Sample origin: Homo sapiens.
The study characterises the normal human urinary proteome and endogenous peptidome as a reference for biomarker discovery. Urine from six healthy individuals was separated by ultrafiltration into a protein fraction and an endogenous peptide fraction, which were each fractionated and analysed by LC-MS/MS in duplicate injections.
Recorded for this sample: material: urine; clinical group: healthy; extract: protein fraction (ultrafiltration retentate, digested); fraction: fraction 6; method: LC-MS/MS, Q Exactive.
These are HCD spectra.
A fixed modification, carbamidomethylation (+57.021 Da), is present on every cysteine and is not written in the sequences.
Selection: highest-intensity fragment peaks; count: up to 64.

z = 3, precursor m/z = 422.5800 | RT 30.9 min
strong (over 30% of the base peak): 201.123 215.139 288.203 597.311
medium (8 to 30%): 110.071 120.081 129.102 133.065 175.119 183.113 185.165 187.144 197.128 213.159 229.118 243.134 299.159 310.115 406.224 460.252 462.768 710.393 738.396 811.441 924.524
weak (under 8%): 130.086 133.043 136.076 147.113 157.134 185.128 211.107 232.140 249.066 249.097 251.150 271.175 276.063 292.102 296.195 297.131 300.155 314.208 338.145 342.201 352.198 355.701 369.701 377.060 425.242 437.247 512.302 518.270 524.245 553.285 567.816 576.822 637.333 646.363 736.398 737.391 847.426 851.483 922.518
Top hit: IEVLTLHGDIR
Confidence in the match: 99%
Not ruled out: none close
Chemical formula: C56H96N16O17
Monoisotopic mass: 1264.7139 Da
Mass error: +3.3 ppm
Source protein: Low-density lipoprotein receptor-related protein 2 (LRP2, P98164)
Residues: 1845-1855
Protein's organism: Homo sapiens
Precursor neutral mass: 1264.718 Da
Assigned peaks:
imm H	110.071
y1	175.119
internal VL-CO	185.165
internal EV-CO	201.123
internal EV-H2O	211.107
internal VL	213.159
a2	215.139
internal EV	229.118
b2	243.134
internal LH	251.150
y2-NH3	271.175
y2	288.203
y5++	299.159
internal HGD	310.115
a3	314.208
b3	342.201
internal TLH	352.198
y6++	355.701
y7++	406.224
y4	460.252
y8++	462.768
y9++	512.302
y10-H2O++	567.816
y10++	576.822
y5	597.311
y6	710.393
y7	811.441
y8	924.524